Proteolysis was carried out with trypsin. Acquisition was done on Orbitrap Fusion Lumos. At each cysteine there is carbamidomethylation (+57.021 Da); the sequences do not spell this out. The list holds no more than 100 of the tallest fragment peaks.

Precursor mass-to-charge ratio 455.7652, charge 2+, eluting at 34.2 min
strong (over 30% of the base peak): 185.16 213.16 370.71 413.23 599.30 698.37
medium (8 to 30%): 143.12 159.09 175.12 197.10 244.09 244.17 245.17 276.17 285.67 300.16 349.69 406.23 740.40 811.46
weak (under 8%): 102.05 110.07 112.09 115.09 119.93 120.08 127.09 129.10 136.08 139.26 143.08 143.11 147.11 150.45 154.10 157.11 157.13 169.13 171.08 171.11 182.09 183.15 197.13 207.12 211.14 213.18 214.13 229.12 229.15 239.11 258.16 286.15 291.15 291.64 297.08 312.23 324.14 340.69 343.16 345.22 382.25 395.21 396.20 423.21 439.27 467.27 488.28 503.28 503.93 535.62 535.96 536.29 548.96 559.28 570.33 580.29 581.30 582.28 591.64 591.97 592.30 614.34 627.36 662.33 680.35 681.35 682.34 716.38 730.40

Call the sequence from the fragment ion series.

The precursor ion at m/z 455.7652 carries charge 2+, so its neutral mass is 909.516 Da.

Beginning at water plus a proton (19.018), read the y ions from the C-terminus:
y1 175.12: +156.10 = R
y2 276.17: +101.05 = T
y3 413.23: +137.06 = H
y4 599.30: +186.07 = W
y5 698.37: +99.07 = V
y6 811.46: +113.09 = L/I
From: last y ion; to: whole peptide (MH+); difference: 99.06 = V

b series, read from the N-terminus, starting from a proton (1.007):
b2 213.16: +212.15 = a gap, perhaps L/I + V
b3 312.23: +99.07 = V

VLVWHTR matches; calculated mass 909.518 Da. Caveat: nothing in these steps tells L from I.

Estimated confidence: firm
Assigned peaks: immonium H at 110.07 | immonium R-17 at 112.09 | y1-18 at 157.11 | immonium W at 159.09 | y1 at 175.12 | a2 at 185.16 | b2 at 213.16 | internal HT at 239.11 | internal VW-28 at 258.16 | y2 at 276.17 | internal VW at 286.15 | y4-18^2 at 291.15 | y4-17^2 at 291.64 | y4^2 at 300.16 | b3 at 312.23 | internal WH at 324.14 | y5-18^2 at 340.69 | y5^2 at 349.69 | y3-18 at 395.21 | y3-17 at 396.20 | y6^2 at 406.23 | y3 at 413.23 | internal VWH at 423.21 | y4-17 at 582.28 | y4 at 599.30 | y5-17 at 681.35 | y5 at 698.37 | y6 at 811.46